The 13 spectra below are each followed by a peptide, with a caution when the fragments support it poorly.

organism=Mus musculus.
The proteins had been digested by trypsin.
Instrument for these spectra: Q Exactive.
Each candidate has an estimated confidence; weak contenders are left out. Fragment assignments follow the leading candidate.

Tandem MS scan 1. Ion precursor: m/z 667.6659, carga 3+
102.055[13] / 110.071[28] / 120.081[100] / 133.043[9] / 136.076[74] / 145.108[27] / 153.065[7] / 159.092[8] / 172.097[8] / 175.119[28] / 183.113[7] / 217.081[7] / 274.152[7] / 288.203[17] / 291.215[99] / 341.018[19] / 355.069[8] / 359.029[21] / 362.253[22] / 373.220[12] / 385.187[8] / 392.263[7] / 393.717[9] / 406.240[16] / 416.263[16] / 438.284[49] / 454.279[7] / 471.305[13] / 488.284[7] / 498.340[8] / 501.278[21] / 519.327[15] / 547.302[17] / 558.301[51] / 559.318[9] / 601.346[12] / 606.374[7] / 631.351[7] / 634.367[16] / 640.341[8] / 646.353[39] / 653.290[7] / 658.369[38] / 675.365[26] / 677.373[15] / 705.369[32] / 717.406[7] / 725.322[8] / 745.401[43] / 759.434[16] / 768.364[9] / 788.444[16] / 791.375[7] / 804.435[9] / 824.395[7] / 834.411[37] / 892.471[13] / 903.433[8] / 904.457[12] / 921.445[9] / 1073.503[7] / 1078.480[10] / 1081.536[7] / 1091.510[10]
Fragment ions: 291.215: y1 +K(+144.10), 438.284: y2 +F, 601.346: y3 +Y, 658.369: y4 +G, 745.401: y5 +S, 892.471: y6 +F, 274.152: b1 +(+144.10)-E, 373.220: b2 +V, 501.278: b3 +Q, 558.301: b4 +G, 705.369: b5 +F, 834.411: b6 +E, 921.445: b7 +S, 903.433: b7-H2O, 1091.510: b9-H2O, 677.373: a5, 217.081: int. ES, 102.055: immonium E, 120.081: immonium F, 136.076: immonium Y, 145.108: cleaved tag
Leading candidate: (+144.10)-EVQGFESSTFSGYFK(+144.10) 99%
Formula: C87[13C]6H133N19[15N]2O28
Neutral mass: 1999.976 Da
Stretches of unproven order: S8-T9

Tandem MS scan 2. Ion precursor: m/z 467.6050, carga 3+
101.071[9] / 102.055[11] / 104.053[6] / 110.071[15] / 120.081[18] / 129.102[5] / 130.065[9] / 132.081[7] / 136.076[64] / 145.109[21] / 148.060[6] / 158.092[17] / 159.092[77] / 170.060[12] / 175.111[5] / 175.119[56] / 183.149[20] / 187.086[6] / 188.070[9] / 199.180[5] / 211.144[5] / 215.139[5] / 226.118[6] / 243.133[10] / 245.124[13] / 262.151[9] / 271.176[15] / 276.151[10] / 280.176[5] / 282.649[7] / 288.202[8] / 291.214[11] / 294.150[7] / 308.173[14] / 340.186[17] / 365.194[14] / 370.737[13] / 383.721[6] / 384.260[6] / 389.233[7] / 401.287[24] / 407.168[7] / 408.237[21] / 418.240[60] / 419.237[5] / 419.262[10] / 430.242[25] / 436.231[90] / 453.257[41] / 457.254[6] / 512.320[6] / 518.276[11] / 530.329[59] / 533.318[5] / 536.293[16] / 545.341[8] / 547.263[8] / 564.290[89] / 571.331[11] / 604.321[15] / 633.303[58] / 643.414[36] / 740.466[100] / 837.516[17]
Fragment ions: 175.119: y1 +R, 288.202: y2 +L, 401.287: y3 +L, 530.329: y4 +E, 643.414: y5 +I, 740.466: y6 +P, 370.737: y6++, 837.516: y7 +P, 419.262: y7++, 308.173: b1 +(+144.10)-Y, 365.194: b2 +G, 436.231: b3 +A, 564.290: b4 +Q, 158.092: y1-NH3, 271.176: y2-NH3, 384.260: y3-NH3, 512.320: y4-H2O, 547.263: b4-NH3, 280.176: a1, 408.237: a3, 536.293: a4, 183.149: int. PI-CO, 211.144: int. PI, 215.139: int. IE-CO, 226.118: int. QP, 243.133: int. IE, 340.186: int. PIE, 101.071: immonium Q, 102.055: immonium E, 136.076: immonium Y, 145.109: cleaved tag
Leading candidate: (+144.10)-YGAQPPIELLR 99%
Formula: C62[13C]3H105N16[15N]O17
Neutral mass: 1399.793 Da
Stretches of unproven order: none

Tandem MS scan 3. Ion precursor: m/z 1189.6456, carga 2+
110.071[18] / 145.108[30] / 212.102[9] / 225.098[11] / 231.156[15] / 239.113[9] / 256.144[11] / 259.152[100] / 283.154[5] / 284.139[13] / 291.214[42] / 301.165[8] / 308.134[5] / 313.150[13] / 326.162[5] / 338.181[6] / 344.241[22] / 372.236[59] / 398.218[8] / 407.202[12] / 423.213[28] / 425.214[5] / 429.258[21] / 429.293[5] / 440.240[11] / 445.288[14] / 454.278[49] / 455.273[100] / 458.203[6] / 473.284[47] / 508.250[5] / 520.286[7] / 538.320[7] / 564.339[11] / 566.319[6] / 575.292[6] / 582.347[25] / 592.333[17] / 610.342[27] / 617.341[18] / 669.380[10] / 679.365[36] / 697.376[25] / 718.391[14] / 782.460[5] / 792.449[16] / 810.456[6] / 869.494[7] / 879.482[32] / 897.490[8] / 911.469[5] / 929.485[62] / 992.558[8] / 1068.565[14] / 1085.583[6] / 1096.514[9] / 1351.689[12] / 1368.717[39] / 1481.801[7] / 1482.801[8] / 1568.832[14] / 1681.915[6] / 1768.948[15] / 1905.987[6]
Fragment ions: 291.214: y1 +K(+144.10), 454.278: y2 +Y, 617.341: y3 +Y, 718.391: y4 +T, 929.485: y6 +PN, 1085.583: y7 +R, 1368.717: y9 +PW, 1481.801: y10 +L, 1568.832: y11 +S, 1681.915: y12 +L, 1768.948: y13 +S, 259.152: b1 +(+144.10)-N, 372.236: b2 +L, 473.284: b3 +T, 610.342: b4 +H, 697.376: b5 +S, 810.456: b6 +L, 897.490: b7 +S, 911.469: y6-H2O, 1068.565: y7-NH3, 1351.689: y9-NH3, 455.273: b3-H2O, 592.333: b4-H2O, 679.365: b5-H2O, 792.449: b6-H2O, 879.482: b7-H2O, 992.558: b8-H2O, 231.156: a1, 344.241: a2, 445.288: a3, 582.347: a4, 669.380: a5, 782.460: a6, 869.494: a7, 212.102: int. PN, 225.098: int. HS, 239.113: int. TH, 256.144: int. PW-CO, 284.139: int. PW, 313.150: int. PNT, 338.181: int. HSL, 425.214: int. HSLS, 440.240: int. PWR, 110.071: immonium H, 145.108: cleaved tag, 1482.801: y10 isotope
Leading candidate: (+144.10)-NLTHSLSLPWRPNTYYK(+144.10) 99%
Formula: C105[13C]6H168N28[15N]2O28
Neutral mass: 2377.277 Da
Stretches of unproven order: P9-W10, P12-N13

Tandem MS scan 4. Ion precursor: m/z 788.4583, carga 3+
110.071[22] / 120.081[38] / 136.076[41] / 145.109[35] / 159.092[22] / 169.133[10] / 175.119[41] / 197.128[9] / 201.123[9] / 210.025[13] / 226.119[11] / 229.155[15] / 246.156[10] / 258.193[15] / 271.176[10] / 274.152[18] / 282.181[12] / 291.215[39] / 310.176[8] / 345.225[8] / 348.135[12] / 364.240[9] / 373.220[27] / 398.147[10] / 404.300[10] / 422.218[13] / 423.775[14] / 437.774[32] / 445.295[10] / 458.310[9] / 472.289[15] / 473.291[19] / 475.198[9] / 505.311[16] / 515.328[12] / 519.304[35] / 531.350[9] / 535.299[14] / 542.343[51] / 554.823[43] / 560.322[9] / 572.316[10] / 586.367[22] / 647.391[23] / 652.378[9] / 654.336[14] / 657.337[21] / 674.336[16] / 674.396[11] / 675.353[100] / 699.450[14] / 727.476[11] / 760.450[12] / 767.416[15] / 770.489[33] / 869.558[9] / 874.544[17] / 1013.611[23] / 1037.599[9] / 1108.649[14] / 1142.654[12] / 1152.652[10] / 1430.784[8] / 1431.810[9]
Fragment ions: 175.119: y1 +R, 458.310: y4 +AVI, 515.328: y5 +G, 586.367: y6 +A, 699.450: y7 +I, 770.489: y8 +A, 869.558: y9 +V, 1013.611: y11 +GS, 1142.654: y12 +E, 531.350: b2 +(+144.10)-NK(+144.10), 727.476: b4 +PV, 364.240: b4++, 874.544: b5 +F, 437.774: b5++, 1037.599: b6 +Y, 519.304: b6++, 1108.649: b7 +A, 554.823: b7++, 271.176: y2-NH3, 120.081: immonium F, 136.076: immonium Y, 145.109: cleaved tag
Leading candidate: (+144.10)-NK(+144.10)PVFYALEGSVAIAGAVIR 99%
Formula: C104[13C]6H179N27[15N]2O28
Neutral mass: 2362.353 Da
Stretches of unproven order: N1-K2, P3-V4, G10-S11, A17-I19

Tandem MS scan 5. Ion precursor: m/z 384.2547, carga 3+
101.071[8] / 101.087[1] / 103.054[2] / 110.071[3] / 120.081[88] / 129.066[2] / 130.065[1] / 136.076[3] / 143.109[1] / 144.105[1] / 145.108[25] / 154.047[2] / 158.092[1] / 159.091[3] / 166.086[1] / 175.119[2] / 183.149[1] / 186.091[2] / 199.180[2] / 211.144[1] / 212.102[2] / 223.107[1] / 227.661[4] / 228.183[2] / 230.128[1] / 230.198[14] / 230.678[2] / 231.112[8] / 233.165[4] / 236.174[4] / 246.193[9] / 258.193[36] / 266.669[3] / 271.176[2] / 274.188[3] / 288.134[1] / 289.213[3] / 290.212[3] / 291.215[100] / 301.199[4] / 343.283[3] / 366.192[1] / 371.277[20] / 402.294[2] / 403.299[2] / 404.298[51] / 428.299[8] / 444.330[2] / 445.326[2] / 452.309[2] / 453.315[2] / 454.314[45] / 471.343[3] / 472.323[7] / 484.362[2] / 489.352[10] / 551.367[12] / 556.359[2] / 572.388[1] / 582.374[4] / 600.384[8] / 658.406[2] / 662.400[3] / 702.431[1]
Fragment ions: 291.215: y1 +K(+144.10), 404.298: y2 +L, 551.367: y3 +F, 258.193: b1 +(+144.10)-L, 371.277: b2 +L, 472.323: b3 +T, 600.384: b4 +Q, 274.188: y1-NH3, 662.400: y4-NH3, 454.314: b3-H2O, 582.374: b4-H2O, 230.198: a1, 343.283: a2, 444.330: a3, 572.388: a4, 101.071: immonium Q, 120.081: immonium F, 145.108: cleaved tag
Leading candidate: (+144.10)-LLTQFLK(+144.10) 90%
Formula: C50[13C]6H95N11[15N]2O12
Neutral mass: 1149.742 Da
Stretches of unproven order: none

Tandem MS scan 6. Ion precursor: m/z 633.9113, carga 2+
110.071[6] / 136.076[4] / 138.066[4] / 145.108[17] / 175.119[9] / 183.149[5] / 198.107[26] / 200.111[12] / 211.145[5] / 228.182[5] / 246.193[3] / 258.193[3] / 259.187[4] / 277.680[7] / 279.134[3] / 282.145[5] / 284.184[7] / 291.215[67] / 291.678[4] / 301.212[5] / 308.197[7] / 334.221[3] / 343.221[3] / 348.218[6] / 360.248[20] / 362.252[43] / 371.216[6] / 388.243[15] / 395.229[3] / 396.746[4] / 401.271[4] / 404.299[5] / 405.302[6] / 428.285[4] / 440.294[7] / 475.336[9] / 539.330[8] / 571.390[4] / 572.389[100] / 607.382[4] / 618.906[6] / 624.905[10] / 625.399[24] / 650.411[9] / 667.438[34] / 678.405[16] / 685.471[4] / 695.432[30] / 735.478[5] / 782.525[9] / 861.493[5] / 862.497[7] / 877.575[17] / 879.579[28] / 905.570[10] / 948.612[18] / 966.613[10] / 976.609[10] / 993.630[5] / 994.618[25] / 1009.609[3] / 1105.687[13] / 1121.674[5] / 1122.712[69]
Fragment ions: 291.215: y1 +K(+144.10), 362.252: y2 +A, 475.336: y3 +L, 572.389: y4 +P, 685.471: y5 +I, 782.525: y6 +P, 879.579: y7 +P, 440.294: y7++, 966.613: y8 +S, 301.212: b1 +(+144.10)-R, 388.243: b2 +S, 291.678: b4++ +PP, 695.432: b5 +I, 348.218: b5++, 396.746: b6++ +P, 905.570: b7 +L, 976.609: b8 +A, 371.216: b2-NH3, 678.405: b5-NH3, 360.248: a2, 667.438: a5, 877.575: a7, 948.612: a8, 624.905: parent-H2O++, 625.399: parent-NH3++, 183.149: int. PI-CO, 211.145: int. PI, 282.145: int. SPP, 308.197: int. PPI, 395.229: int. SPPI, 145.108: cleaved tag
Leading candidate: (+144.10)-RSPPIPLAK(+144.10) 99%
Formula: C53[13C]6H103N15[15N]2O13
Neutral mass: 1265.808 Da
Stretches of unproven order: none

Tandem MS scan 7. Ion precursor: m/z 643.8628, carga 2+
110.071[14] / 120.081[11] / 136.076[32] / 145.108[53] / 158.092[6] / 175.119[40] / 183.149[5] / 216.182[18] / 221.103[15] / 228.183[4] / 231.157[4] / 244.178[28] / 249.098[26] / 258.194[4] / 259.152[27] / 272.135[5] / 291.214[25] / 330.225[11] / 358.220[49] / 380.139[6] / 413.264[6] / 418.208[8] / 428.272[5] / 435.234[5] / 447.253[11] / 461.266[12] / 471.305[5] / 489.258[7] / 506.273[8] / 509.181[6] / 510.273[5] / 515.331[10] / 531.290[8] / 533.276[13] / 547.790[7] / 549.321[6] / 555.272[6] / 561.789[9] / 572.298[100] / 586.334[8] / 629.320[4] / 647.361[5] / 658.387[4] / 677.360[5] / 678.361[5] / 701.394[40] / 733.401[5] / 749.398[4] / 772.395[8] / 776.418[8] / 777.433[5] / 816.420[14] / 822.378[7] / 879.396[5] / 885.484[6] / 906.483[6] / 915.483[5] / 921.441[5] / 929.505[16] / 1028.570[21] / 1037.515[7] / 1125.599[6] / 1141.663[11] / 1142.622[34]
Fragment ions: 175.119: y1 +R, 515.331: y4 +LLN, 701.394: y6 +GE, 816.420: y7 +D, 929.505: y8 +L, 1028.570: y9 +V, 259.152: b1 +(+144.10)-N, 358.220: b2 +V, 471.305: b3 +L, 586.334: b4 +D, 772.395: b6 +GE, 885.484: b7 +L, 158.092: y1-NH3, 272.135: y2-NH3, 506.273: y9-NH3++, 231.157: a1, 330.225: a2, 145.108: cleaved tag
Leading candidate: (+144.10)-NVLDGELLNR 99%
Formula: C52[13C]3H95N16[15N]O18
Neutral mass: 1285.711 Da
Stretches of unproven order: G5-E6, L8-N9

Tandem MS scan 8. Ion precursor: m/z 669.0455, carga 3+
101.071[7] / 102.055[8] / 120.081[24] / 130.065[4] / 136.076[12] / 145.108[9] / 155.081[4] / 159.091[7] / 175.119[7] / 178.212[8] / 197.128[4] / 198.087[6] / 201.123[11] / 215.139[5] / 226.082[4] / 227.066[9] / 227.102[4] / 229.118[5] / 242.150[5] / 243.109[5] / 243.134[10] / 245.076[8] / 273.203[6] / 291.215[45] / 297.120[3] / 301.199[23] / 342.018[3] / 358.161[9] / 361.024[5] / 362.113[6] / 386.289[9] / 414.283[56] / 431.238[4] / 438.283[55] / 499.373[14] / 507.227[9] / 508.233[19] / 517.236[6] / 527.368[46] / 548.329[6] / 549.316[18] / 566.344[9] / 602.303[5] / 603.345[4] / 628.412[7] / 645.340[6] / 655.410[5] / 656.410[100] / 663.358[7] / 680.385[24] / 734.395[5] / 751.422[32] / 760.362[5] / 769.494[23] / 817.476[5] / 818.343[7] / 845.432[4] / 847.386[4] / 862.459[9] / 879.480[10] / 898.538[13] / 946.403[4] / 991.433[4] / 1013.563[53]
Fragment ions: 291.215: y1 +K(+144.10), 438.283: y2 +F, 566.344: y3 +Q, 680.385: y4 +N, 751.422: y5 +A, 879.480: y6 +Q, 301.199: b2 +(+144.10)-GV, 414.283: b3 +L, 527.368: b4 +L, 656.410: b5 +E, 769.494: b6 +I, 898.538: b7 +E, 1013.563: b8 +D, 548.329: y3-H2O, 549.316: y3-NH3, 734.395: y5-NH3, 862.459: y6-NH3, 273.203: a2, 386.289: a3, 499.373: a4, 628.412: a5, 201.123: int. DL-CO, 215.139: int. LE-CO, 227.066: int. ED-H2O, 229.118: int. DL, 242.150: int. LQ, 243.109: int. NQ, 243.134: int. LE, 245.076: int. ED, 358.161: int. IED, 101.071: immonium Q, 102.055: immonium E, 120.081: immonium F, 145.108: cleaved tag
Leading candidate: (+144.10)-GVLLEIEDLQANQFK(+144.10) 99%
Formula: C85[13C]6H149N21[15N]2O27
Neutral mass: 2004.115 Da
Stretches of unproven order: G1-V2

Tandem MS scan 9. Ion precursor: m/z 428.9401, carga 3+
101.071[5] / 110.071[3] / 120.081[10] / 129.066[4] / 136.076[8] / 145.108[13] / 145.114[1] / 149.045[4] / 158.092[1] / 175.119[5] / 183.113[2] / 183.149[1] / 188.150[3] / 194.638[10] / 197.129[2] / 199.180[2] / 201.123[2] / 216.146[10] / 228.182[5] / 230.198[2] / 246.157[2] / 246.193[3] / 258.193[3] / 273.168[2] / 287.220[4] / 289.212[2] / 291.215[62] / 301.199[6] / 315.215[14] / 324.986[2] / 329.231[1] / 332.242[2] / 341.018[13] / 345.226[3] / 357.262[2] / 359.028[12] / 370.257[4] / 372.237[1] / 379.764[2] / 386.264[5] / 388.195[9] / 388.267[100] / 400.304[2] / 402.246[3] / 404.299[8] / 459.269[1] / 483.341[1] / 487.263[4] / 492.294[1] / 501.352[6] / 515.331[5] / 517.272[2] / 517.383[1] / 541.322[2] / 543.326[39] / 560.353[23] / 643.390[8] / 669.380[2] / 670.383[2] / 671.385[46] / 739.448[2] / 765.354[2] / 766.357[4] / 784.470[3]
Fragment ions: 291.215: y1 +K(+144.10), 388.267: y2 +P, 194.638: y2++, 501.352: y3 +L, 216.146: b1 +(+144.10)-A, 315.215: b2 +V, 543.326: b4 +DL, 671.385: b5 +Q, 784.470: b6 +I, 370.257: y2-H2O, 483.341: y3-H2O, 188.150: a1, 287.220: a2, 402.246: a3, 515.331: a4, 643.390: a5, 101.071: immonium Q, 145.108: cleaved tag
Leading candidate: (+144.10)-AVDLQILPK(+144.10) 99%
Formula: C54[13C]6H105N13[15N]2O15
Neutral mass: 1283.798 Da
Stretches of unproven order: D3-L4

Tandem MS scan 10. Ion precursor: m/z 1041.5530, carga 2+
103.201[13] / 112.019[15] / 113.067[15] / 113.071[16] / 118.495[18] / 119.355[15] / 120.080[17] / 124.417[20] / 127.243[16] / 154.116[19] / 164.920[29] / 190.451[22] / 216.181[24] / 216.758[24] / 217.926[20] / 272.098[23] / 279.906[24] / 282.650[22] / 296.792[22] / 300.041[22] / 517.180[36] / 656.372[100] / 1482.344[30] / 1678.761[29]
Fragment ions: 656.372: y6, 216.181: a1
Leading candidate: (+144.10)-VQPEEMAVLVADSPISPR 60%
Neutral mass: 2081.091 Da

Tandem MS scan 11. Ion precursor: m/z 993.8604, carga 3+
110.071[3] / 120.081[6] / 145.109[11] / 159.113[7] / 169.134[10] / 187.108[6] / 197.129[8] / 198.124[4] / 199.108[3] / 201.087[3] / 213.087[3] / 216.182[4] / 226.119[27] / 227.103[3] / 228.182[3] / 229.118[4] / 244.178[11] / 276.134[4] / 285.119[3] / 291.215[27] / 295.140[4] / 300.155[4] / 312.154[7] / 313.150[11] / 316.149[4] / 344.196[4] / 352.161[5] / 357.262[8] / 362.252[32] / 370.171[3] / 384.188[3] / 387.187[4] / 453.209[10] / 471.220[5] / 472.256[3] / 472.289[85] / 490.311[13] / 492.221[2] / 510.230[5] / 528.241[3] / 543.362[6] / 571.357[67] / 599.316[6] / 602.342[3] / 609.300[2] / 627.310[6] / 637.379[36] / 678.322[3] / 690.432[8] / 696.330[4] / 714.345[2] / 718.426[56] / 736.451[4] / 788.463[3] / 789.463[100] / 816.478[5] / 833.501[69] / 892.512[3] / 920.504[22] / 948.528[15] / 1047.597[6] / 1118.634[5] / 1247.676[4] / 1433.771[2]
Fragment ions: 291.215: y1 +K(+144.10), 362.252: y2 +A, 490.311: y3 +Q, 637.379: y4 +F, 736.451: y5 +V, 833.501: y6 +P, 948.528: y7 +D, 1047.597: y8 +V, 1118.634: y9 +A, 1247.676: y10 +E, 1433.771: y12 +SV, 244.178: b1 +(+144.10)-V, 357.262: b2 +I, 472.289: b3 +D, 571.357: b4 +V, 718.426: b5 +F, 789.463: b6 +A, 920.504: b7 +M, 816.478: y6-NH3, 216.182: a1, 543.362: a4, 690.432: a5, 892.512: a7, 159.113: int. VS-CO, 169.134: int. PV-CO, 187.108: int. VS, 197.129: int. PV, 198.124: int. PQ-CO, 201.087: int. EA, 213.087: int. DP, 226.119: int. PQ, 229.118: int. ID, 276.134: int. FQ, 295.140: int. PQS-H2O, 300.155: int. VEA, 312.154: int. VDP, 313.150: int. PQS, 316.149: int. SVE, 344.196: int. PVF, 370.171: int. PQSG, 387.187: int. SVEA, 471.220: int. PQSGT, 472.256: int. PVFQ, 528.241: int. PQSGTG, 120.081: immonium F, 145.109: cleaved tag
Leading candidate: (+144.10)-VIDVFAMPQSGTGVSVEAVDPVFQAK(+144.10) 99%
Formula: C129[13C]6H215N31[15N]2O40S
Neutral mass: 2978.559 Da
Stretches of unproven order: P8-V14, S15-V16

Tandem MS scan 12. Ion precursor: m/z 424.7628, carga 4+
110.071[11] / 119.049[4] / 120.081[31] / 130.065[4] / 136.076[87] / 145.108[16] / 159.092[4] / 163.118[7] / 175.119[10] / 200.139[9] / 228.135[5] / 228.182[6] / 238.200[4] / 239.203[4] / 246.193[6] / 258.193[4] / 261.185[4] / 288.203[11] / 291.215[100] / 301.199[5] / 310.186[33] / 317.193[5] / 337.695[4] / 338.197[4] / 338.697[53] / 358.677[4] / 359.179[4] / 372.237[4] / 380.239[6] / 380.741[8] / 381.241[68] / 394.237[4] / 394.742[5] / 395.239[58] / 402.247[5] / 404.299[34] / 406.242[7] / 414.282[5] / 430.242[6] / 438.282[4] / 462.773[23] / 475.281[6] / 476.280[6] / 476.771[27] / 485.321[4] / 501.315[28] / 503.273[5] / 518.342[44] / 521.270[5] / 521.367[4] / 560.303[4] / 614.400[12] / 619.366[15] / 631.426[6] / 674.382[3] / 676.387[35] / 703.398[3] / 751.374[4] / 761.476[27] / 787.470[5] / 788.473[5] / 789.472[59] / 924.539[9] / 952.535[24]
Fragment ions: 291.215: y1 +K(+144.10), 404.299: y2 +L, 518.342: y3 +N, 631.426: y4 +I, 619.366: b3 +(+144.10)-K(+144.10)SD, 310.186: b3++, 676.387: b4 +G, 338.697: b4++, 789.472: b5 +I, 395.239: b5++, 952.535: b6 +Y, 476.771: b6++, 501.315: y3-NH3, 614.400: y4-NH3, 761.476: a5, 924.539: a6, 200.139: int. IN-CO, 228.135: int. IN, 136.076: immonium Y, 145.108: cleaved tag
Leading candidate: (+144.10)-K(+144.10)SDGIYIINLK(+144.10) 99%
Formula: C70[13C]9H134N17[15N]3O20
Neutral mass: 1695.022 Da
Stretches of unproven order: K1-D3

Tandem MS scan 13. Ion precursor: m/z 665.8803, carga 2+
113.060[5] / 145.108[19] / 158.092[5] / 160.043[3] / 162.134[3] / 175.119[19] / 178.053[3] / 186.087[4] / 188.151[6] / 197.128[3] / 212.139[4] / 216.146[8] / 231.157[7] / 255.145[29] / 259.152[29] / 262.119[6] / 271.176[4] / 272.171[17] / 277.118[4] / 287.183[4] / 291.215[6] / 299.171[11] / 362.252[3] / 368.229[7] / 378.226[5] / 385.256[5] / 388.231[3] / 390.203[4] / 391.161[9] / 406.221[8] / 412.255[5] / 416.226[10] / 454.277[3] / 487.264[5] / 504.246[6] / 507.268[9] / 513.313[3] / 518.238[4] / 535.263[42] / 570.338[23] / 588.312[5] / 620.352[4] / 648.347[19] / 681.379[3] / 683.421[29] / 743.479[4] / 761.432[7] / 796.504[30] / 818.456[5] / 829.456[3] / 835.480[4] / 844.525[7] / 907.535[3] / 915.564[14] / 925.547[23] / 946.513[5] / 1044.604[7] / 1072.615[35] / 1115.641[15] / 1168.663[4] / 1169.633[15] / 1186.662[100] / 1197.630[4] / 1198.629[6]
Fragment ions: 175.119: y1 +R, 272.171: y2 +P, 385.256: y3 +L, 513.313: y4 +Q, 570.338: y5 +G, 683.421: y6 +L, 796.504: y7 +I, 925.547: y8 +E, 1072.615: y9 +F, 259.152: b1 +(+144.10)-N, 406.221: b2 +F, 535.263: b3 +E, 648.347: b4 +I, 761.432: b5 +L, 818.456: b6 +G, 946.513: b7 +Q, 158.092: y1-NH3, 255.145: y2-NH3, 368.229: y3-NH3, 907.535: y8-H2O, 518.238: b3-NH3, 231.157: a1, 378.226: a2, 507.268: a3, 620.352: a4, 186.087: int. GQ, 277.118: int. FE, 299.171: int. LGQ, 390.203: int. FEI, 412.255: int. ILGQ, 145.108: cleaved tag
Leading candidate: (+144.10)-NFEILGQLPR 99%
Formula: C58[13C]3H99N16[15N]O16
Neutral mass: 1329.746 Da
Stretches of unproven order: none